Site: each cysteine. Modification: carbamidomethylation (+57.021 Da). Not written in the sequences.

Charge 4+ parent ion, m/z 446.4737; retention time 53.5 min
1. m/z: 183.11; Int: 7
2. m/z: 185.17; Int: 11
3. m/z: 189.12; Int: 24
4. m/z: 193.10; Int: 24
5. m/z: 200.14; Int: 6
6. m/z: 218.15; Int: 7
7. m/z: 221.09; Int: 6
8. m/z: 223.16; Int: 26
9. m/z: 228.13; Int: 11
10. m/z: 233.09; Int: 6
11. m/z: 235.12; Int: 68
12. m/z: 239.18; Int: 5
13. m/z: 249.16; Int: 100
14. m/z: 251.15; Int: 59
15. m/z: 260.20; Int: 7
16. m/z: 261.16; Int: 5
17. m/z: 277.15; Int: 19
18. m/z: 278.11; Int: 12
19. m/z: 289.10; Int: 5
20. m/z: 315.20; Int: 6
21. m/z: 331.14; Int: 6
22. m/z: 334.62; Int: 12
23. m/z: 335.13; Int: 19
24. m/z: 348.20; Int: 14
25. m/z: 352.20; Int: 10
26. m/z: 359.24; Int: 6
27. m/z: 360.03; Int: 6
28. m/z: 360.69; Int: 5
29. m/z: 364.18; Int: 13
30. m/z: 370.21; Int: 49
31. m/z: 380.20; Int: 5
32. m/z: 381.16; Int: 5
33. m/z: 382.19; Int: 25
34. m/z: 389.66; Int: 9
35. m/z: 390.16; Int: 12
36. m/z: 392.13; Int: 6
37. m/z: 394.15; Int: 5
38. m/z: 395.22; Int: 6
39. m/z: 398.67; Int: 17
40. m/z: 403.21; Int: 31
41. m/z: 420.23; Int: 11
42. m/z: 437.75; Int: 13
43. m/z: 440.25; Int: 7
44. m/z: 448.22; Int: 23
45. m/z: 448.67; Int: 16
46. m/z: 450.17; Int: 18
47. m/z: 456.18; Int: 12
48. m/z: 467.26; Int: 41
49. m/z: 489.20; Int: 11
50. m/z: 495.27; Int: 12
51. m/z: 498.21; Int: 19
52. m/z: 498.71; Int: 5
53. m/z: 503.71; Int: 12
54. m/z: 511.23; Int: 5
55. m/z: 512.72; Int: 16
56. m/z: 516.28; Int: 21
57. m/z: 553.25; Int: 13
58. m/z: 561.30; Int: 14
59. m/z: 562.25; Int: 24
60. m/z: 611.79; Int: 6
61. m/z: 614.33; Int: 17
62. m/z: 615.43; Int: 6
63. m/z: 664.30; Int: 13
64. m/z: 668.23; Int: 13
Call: LGYNLVVLDSQNNPAK with a calcium ion in place of two protons (+37.947 Da) (unlocalised), 40%
Precursor neutral mass: 1781.866 Da
Peaks accounted for:
1. m/z: 183.11; Int: 7 ?
2. m/z: 185.17; Int: 11 ?
3. m/z: 189.12; Int: 24 ?
4. m/z: 193.10; Int: 24 ?
5. m/z: 200.14; Int: 6 y2-H2O
6. m/z: 218.15; Int: 7 y2
7. m/z: 221.09; Int: 6 ?
8. m/z: 223.16; Int: 26 ?
9. m/z: 228.13; Int: 11 ?
10. m/z: 233.09; Int: 6 ?
11. m/z: 235.12; Int: 68 ?
12. m/z: 239.18; Int: 5 ?
13. m/z: 249.16; Int: 100 ?
14. m/z: 251.15; Int: 59 ?
15. m/z: 260.20; Int: 7 ?
16. m/z: 261.16; Int: 5 ?
17. m/z: 277.15; Int: 19 ?
18. m/z: 278.11; Int: 12 ?
19. m/z: 289.10; Int: 5 ?
20. m/z: 315.20; Int: 6 y3
21. m/z: 331.14; Int: 6 ?
22. m/z: 334.62; Int: 12 ?
23. m/z: 335.13; Int: 19 ?
24. m/z: 348.20; Int: 14 ?
25. m/z: 352.20; Int: 10 ?
26. m/z: 359.24; Int: 6 ?
27. m/z: 360.03; Int: 6 ?
28. m/z: 360.69; Int: 5 ?
29. m/z: 364.18; Int: 13 ?
30. m/z: 370.21; Int: 49 ?
31. m/z: 380.20; Int: 5 ?
32. m/z: 381.16; Int: 5 ?
33. m/z: 382.19; Int: 25 ?
34. m/z: 389.66; Int: 9 ?
35. m/z: 390.16; Int: 12 ?
36. m/z: 392.13; Int: 6 ?
37. m/z: 394.15; Int: 5 ?
38. m/z: 395.22; Int: 6 ?
39. m/z: 398.67; Int: 17 ?
40. m/z: 403.21; Int: 31 ?
41. m/z: 420.23; Int: 11 a4
42. m/z: 437.75; Int: 13 ?
43. m/z: 440.25; Int: 7 ?
44. m/z: 448.22; Int: 23 b4
45. m/z: 448.67; Int: 16 ?
46. m/z: 450.17; Int: 18 ?
47. m/z: 456.18; Int: 12 y8(2+)
48. m/z: 467.26; Int: 41 ?
49. m/z: 489.20; Int: 11 ?
50. m/z: 495.27; Int: 12 ?
51. m/z: 498.21; Int: 19 ?
52. m/z: 498.71; Int: 5 ?
53. m/z: 503.71; Int: 12 y9-H2O(2+)
54. m/z: 511.23; Int: 5 ?
55. m/z: 512.72; Int: 16 y9(2+)
56. m/z: 516.28; Int: 21 ?
57. m/z: 553.25; Int: 13 y10-H2O(2+)
58. m/z: 561.30; Int: 14 b5
59. m/z: 562.25; Int: 24 y10(2+)
60. m/z: 611.79; Int: 6 y11(2+)
61. m/z: 614.33; Int: 17 ?
62. m/z: 615.43; Int: 6 ?
63. m/z: 664.30; Int: 13 ?
64. m/z: 668.23; Int: 13 ?

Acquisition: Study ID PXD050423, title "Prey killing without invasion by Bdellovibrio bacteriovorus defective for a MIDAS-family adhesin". Experimental condition: organism: Escherichia coli prey with Bdellovibrio bacteriovorus predator; strain: B. bacteriovorus HD100 Δbd0875 on E. coli S17-1; material: empty bdelloplasts enriched by Percoll gradient; genotype: predator deletion of bd0875 (MIDAS adhesin). The proteins were cleaved with trypsin. Recorded with HCD fragmentation (instrument: Q Exactive).